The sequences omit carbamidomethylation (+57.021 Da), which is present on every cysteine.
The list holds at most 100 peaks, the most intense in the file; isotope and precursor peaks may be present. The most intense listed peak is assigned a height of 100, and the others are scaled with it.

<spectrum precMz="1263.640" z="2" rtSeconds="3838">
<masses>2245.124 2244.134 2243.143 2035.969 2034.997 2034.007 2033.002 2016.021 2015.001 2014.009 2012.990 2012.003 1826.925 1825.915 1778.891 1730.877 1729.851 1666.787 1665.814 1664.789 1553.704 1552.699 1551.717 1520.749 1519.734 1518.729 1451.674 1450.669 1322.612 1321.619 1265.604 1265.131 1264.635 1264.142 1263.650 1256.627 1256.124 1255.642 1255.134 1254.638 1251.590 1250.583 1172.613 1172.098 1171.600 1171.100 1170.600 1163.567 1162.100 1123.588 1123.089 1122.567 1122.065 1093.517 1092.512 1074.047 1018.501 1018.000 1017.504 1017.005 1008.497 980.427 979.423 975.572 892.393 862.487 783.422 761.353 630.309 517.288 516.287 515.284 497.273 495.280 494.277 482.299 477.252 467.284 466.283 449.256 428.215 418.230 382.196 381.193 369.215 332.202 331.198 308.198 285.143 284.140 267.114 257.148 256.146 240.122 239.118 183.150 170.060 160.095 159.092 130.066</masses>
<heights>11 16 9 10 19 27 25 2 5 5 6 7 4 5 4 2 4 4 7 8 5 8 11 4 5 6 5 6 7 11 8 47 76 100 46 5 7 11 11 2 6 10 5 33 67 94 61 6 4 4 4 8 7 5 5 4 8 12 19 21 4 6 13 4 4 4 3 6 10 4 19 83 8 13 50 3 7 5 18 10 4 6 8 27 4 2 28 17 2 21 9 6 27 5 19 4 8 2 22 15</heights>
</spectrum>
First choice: WPPLPGTLLTEASALSMMDPSPSK, firm
Modified residues: none | Calculated mass: 2525.2546 Da | Share of listed intensity explained: 68% | Cleavages seen: 17 of 23 | Protein match: von Willebrand factor C and EGF domain-containing protein (VWCE, Q96DN2) | Residues: 887-910 | Protein's organism: Homo sapiens | Order not fixed by the main ion series: P5-L8, S13-A14, P22-K24
Annotation: 331.198 y_3, 418.230 y_4, 515.284 y_5, 630.309 y_6, 761.353 y_7, 892.393 y_8, 979.423 y_9, 1092.512 y_10, 1250.583 y_12, 1321.619 y_13, 1450.669 y_14, 1551.717 y_15, 1664.789 y_16, 2033.002 y_20, 1017.005 y_20^2, 2243.143 y_22, 1122.065 y_22^2, 1170.600 y_23^2, 284.140 b_2, 381.193 b_3, 494.277 b_4, 862.487 b_8, 975.572 b_9, 2012.003 b_19, 497.273 y_5-H2O, 1008.497 y_20-NH3^2, 1162.100 y_23-NH3^2, 256.146 a_2, 466.283 a_4, 1254.638 precursor-H2O^2, 1255.134 precursor-NH3^2, 308.198 internal-PPL, 369.215 internal-LPGT, 482.299 internal-PGTLL, 159.092 imm W, 160.095 imm W M+1, 257.148 a_2 M+1, 285.143 b_2 M+1, 332.202 y_3 M+1, 382.196 b_3 M+1, 467.284 a_4 M+1, 495.280 b_4 M+1, 516.287 y_5 M+1, 517.288 y_5 M+2, 980.427 y_9 M+1, 1017.504 y_20^2 M+1, 1018.000 y_20^2 M+2, 1018.501 y_20^2 M+3, 1093.517 y_10 M+1, 1122.567 y_22^2 M+1, 1171.100 y_23^2 M+1, 1171.600 y_23^2 M+2, 1172.098 y_23^2 M+3, 1251.590 y_12 M+1, 1255.642 precursor-NH3^2 M+1, 1322.612 y_13 M+1, 1451.674 y_14 M+1, 2012.990 b_19 M+1, 2014.009 b_19 M+2, 2015.001 b_19 M+3, 2034.007 y_20 M+1, 2034.997 y_20 M+2, 2244.134 y_22 M+1, 2245.124 y_22 M+2

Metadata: Taxonomy: Homo sapiens. The protein sample was treated with trypsin for digestion. These are HCD spectra.